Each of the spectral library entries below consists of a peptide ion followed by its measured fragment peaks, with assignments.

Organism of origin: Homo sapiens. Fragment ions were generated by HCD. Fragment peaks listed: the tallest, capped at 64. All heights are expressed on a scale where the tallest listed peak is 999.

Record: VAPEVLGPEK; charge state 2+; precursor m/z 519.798
120.082 11
129.103 37 y1-H2O
130.087 23 y1-NH3
136.077 19
143.119 142 a2
147.113 50 y1
149.046 99
167.056 191
168.056 27
171.113 109 b2
175.120 11
185.166 19 internal-VL-CO
199.109 96 internal-PE-CO
213.160 11 internal-VL
221.085 25
223.064 34
225.044 29
227.104 181 internal-PE
239.096 74
281.052 99
283.032 16
284.125 16 internal-GPE
299.063 925
301.061 37
326.172 94 internal-PEV
341.021 14
344.978 171
355.071 11
355.198 11 y3-H2O
359.030 115
373.210 44 y3
397.210 22 b4
411.263 12
415.038 178
417.034 26
425.737 24 y8-H2O^2
430.231 165 y4
434.744 999 y8^2
439.258 24 internal-PEVL
468.284 11 a5
470.263 24 y9^2
496.279 30 b5
543.316 137 y5
591.289 11
608.826 11
642.384 238 y6
722.377 32
753.413 22 y7-H2O
771.427 149 y7
825.281 17
868.481 346 y8
939.524 32 y9
Confidence: near certain, 99%

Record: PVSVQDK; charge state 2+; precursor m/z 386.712
129.102 141 y1-H2O
130.086 57 y1-NH3
141.103 30
147.113 79 y1
159.113 70 internal-VS-CO
169.133 949 a2
183.995 30
184.102 25
187.107 51 internal-VS
197.128 220 b2
207.684 27
222.698 38
226.081 52
227.065 37
228.134 37 internal-VQ
244.092 202 internal-QD
244.131 33 y2-H2O
262.139 195 y2
315.167 43 internal-SVQ
327.165 77
355.072 38
372.188 167 y3-H2O
373.171 245 y3-NH3
390.197 180 y3
430.806 59
477.051 40
489.264 67 y4
556.272 150
576.295 999 y5
675.364 431 y6
Confidence: near certain, 99%

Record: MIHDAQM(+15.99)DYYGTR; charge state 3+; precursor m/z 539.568
110.072 133 imm. H
116.071 14
119.050 37
120.081 25
129.103 23
136.067 25
136.077 560 imm. Y
145.269 13
149.046 24
149.827 15
158.094 75 y1-NH3
159.077 17 internal-GT
166.691 13
172.116 45
175.120 210 y1
187.778 14
213.635 18
217.138 154 a2
221.088 18
245.133 20 b2
251.106 41
251.154 22 internal-IH
253.095 165 internal-HD
253.142 48
254.125 29
259.143 41 y2-NH3
263.071 44 internal-M(+15.99)D
276.170 48 y2
281.052 35
282.053 80
283.051 144
285.121 16
295.017 24
298.155 30
299.064 76
299.140 22
300.064 82
301.062 141
302.061 47
306.121 32
316.165 22 y3-NH3
324.133 32 internal-HDA
333.190 520 y3
361.032 20
364.181 29 b3-H2O
367.673 28
381.670 34
382.194 99 b3
418.040 47
440.751 18
452.191 33 y7-H2O^2
479.227 103 y4-NH3
496.255 999 y4
497.266 228
568.259 116 b5
608.246 29
624.284 27
643.312 25
650.264 28
659.319 446 y5
696.321 192 b6
774.348 201 y6
958.385 111 b8
1404.258 31
Confidence: near certain, 99%